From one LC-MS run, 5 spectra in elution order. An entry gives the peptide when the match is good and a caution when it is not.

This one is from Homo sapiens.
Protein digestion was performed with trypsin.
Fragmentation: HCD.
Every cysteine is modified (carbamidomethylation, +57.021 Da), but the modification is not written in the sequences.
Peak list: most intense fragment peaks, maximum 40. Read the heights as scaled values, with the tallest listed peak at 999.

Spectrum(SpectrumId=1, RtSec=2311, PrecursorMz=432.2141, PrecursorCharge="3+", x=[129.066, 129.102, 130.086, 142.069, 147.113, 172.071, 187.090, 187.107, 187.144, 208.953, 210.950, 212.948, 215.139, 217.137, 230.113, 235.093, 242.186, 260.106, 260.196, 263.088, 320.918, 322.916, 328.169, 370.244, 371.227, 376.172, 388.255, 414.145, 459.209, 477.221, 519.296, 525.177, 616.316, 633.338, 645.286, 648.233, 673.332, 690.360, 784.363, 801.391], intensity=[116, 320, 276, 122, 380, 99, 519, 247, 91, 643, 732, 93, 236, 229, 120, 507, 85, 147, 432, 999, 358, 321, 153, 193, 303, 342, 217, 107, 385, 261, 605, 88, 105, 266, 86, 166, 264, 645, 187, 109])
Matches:
* MMITQGNMQLK (confident, 99%)
Fragment annotation: 129.102: y1-H2O | 130.086: y1-NH3 | 147.113: y1 | 172.071: int(GN) | 187.144: int(IT-CO) | 215.139: int(IT) | 230.113: int(TQ) | 235.093: a2 | 242.186: y2-H2O | 260.106: int(MQ) | 260.196: y2 | 263.088: b2 | 370.244: y3-H2O | 371.227: y3-NH3 | 376.172: b3 | 388.255: y3 | 459.209: b4-H2O | 477.221: b4 | 519.296: y4 | 616.316: y5-NH3 | 633.338: y5 | 673.332: y6-NH3 | 690.360: y6 | 801.391: y7-NH3

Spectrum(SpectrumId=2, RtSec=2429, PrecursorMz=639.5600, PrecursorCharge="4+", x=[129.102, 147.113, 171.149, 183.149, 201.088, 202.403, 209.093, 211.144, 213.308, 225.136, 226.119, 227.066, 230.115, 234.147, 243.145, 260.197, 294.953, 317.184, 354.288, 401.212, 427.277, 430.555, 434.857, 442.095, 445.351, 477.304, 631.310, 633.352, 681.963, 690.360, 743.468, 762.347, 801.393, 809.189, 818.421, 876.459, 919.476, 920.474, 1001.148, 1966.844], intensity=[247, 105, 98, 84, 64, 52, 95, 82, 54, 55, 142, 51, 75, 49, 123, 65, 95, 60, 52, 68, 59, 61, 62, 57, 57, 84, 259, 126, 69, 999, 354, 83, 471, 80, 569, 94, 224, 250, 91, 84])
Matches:
* NKSATEEDTIRMM(ox)ITQGNMQLK (tentative, 45%)
* NKSATEEDTIRM(ox)MITQGNMQLK (tentative, 45%)
Same sequence; the site is what is uncertain.
Fragment annotation for the first candidate: 129.102: y1-H2O | 147.113: y1 | 225.136: b2-H2O | 226.119: b2-NH3 | 230.115: int(TQ) | 243.145: b2 | 260.197: y2 | 401.212: b4 | 631.310: b6 | 690.360: y6 | 762.347: b13 2+ | 801.393: y7-NH3 | 818.421: y7 | 919.476: y8 | 920.474: y8 M+1

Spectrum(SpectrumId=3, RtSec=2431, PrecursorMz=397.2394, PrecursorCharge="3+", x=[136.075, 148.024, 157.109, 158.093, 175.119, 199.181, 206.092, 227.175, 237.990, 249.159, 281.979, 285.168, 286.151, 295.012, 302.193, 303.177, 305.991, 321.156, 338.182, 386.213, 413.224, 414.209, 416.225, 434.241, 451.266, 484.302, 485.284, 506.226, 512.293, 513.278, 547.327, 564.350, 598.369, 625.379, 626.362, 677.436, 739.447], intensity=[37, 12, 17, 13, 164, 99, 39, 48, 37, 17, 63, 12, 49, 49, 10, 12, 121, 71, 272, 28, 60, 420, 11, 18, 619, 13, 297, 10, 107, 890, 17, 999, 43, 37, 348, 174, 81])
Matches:
* RQ(deam)QVLLLYR (leaning, 70%)
* RQQ(deam)VLLLYR (doubtful, 30%)
Same sequence; the site is what is uncertain.
Fragment annotation for the first candidate: 136.075: Y immonium | 157.109: y1-H2O | 158.093: y1-NH3 | 175.119: y1 | 199.181: int(LL-CO) | 227.175: int(LL) | 286.151: b2 | 302.193: y7 3+ | 321.156: y2-NH3 | 338.182: y2 | 386.213: a3 | 414.209: b3 | 434.241: y3-NH3 | 451.266: y3 | 485.284: a4 | 513.278: b4 | 547.327: y4-NH3 | 564.350: y4 | 598.369: a5 | 626.362: b5 | 677.436: y5 | 739.447: b6

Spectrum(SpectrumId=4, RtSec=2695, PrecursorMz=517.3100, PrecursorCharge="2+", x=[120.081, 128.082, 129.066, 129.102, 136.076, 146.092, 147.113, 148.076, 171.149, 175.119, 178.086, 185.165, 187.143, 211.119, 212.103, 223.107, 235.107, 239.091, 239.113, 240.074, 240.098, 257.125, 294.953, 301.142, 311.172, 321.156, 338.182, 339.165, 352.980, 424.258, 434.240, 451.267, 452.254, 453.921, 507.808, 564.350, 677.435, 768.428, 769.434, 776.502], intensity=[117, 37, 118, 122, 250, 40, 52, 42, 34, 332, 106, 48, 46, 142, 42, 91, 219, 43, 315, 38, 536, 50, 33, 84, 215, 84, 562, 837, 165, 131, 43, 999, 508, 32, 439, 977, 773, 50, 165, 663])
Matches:
* QQVLLLYR as its M+1 isotope (fairly confident, 90%)
Fragment annotation: 136.076: Y immonium | 175.119: y1 | 239.113: b2-H2O | 240.098: b2-NH3 | 257.125: b2 | 321.156: y2-NH3 | 338.182: y2 | 339.165: b3-NH3 | 434.240: y3-NH3 | 451.267: y3 | 452.254: b4-NH3 | 507.808: p-H2O 2+ | 564.350: y4 | 677.435: y5 | 776.502: y6

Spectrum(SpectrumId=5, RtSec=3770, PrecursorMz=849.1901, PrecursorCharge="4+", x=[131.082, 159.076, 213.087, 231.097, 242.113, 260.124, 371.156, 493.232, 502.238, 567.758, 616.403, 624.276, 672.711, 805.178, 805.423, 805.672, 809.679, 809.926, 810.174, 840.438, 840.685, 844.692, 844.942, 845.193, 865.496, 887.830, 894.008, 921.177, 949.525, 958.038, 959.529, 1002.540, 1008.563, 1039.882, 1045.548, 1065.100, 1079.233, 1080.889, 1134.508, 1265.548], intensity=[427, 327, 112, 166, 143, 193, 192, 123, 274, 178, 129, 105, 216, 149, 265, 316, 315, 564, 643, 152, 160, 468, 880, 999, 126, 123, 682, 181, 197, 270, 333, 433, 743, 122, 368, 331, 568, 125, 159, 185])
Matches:
* SATEEDTIRMMITQGNMQLKELEKTLALAK (fairly confident, 90%)
Fragment annotation: 131.082: a2 | 159.076: b2 | 213.087: int(TE-H2O) | 231.097: int(TE) | 242.113: b3-H2O | 260.124: b3 | 371.156: b4-H2O | 493.232: b9-H2O 2+ | 502.238: b9 2+ | 567.758: b10 2+ | 616.403: y6 | 624.276: b11-H2O 2+ | 672.711: y18 3+ | 809.679: y28 4+ | 809.926: y28 4+ M+1 | 810.174: y28 4+ M+2 | 844.692: p-H2O 4+ | 844.942: p-NH3 4+ | 845.193: p-NH3 4+ M+1 | 865.496: y15 2+ | 894.008: y16 2+ | 921.177: y24 3+ | 949.525: y17-NH3 2+ | 958.038: y17 2+ | 1002.540: y26 3+ | 1008.563: y18 2+ | 1045.548: y27 3+ | 1065.100: y19 2+ | 1079.233: y28 3+ | 1134.508: b10 | 1265.548: b11